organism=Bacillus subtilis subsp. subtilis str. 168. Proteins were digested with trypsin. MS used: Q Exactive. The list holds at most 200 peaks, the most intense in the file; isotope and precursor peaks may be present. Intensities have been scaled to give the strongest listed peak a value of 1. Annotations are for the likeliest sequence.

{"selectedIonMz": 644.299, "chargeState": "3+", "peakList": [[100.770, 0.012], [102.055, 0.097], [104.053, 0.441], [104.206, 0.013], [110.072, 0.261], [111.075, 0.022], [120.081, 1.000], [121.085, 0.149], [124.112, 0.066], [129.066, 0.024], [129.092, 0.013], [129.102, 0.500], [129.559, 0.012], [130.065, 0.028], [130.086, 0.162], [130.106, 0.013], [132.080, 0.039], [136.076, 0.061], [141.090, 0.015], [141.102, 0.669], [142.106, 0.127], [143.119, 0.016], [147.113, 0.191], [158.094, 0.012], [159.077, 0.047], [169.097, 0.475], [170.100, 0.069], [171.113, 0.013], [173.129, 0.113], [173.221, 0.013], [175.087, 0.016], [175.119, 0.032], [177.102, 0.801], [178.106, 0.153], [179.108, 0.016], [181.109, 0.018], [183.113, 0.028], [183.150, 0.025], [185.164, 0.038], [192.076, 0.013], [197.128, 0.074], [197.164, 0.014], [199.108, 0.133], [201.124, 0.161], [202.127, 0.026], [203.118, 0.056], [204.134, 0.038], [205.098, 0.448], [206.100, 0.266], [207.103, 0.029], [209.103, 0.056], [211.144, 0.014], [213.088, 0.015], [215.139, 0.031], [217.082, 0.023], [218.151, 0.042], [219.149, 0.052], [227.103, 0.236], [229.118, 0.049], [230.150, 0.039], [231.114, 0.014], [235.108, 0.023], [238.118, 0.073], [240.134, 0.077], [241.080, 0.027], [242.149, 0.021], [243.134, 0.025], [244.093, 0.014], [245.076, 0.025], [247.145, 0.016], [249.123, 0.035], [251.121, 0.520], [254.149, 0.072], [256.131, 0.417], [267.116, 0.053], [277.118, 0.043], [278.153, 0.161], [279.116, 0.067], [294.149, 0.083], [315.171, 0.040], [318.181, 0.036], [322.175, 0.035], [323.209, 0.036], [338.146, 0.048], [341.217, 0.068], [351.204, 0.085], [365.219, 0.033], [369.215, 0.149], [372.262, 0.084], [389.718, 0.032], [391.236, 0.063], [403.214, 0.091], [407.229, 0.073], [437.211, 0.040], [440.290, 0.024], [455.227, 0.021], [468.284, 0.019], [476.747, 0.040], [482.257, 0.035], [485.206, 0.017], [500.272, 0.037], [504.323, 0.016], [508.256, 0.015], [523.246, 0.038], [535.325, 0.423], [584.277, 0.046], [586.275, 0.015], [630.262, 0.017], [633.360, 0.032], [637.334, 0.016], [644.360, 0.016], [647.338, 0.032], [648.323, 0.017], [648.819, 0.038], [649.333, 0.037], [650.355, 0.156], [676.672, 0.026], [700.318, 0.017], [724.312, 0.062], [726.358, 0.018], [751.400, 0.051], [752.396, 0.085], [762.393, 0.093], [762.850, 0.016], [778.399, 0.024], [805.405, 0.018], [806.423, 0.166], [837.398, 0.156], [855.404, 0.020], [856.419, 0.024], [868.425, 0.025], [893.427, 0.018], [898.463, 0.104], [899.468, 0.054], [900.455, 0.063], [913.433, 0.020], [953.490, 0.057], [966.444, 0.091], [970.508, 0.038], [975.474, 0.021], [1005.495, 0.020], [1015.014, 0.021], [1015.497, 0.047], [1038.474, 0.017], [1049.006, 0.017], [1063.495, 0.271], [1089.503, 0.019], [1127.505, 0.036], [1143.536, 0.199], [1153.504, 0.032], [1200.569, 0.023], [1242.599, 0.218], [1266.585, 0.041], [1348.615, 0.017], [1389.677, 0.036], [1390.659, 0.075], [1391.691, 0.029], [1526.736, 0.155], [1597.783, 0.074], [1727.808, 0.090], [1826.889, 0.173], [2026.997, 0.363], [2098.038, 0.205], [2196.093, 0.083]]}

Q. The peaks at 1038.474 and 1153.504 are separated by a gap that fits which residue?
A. The gap amounts to 115.030; the matching residue is aspartate (D) at residue mass 115.027.

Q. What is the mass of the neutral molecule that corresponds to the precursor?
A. Computed: 1929.875 Da. Method: (m/z − 1.00728) × 3.

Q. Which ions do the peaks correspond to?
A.
ion	m/z
y1 +K	147.113
y2 +M	278.153
y3 +L	391.236
y4 +L	504.323
y5 +E	633.360
y6 +E	762.393
y7++ +M(ox)	455.227
y8 +E	1038.474
y9 +D	1153.504
y10 +L	1266.585
b2 +MF	279.116
y1-H2O	129.102
y1-NH3	130.086
y9-CH4SO	1089.503
a2	251.121
EEKL internal	500.272
immonium E	102.055
immonium M	104.053
immonium F	120.081
immonium F M+1	121.085

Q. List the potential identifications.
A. MFEEKLDEM(ox)EELLMK
Probability correct: 99%

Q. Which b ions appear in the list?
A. b2.

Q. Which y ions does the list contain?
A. y1, y2, y3, y4, y5, y6, y7, y8, y9 and y10.

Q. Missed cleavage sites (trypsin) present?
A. The sequence shows 1: after K5.

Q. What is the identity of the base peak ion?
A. m/z 120.081 is labelled immonium F, which refers to the immonium ion of phenylalanine.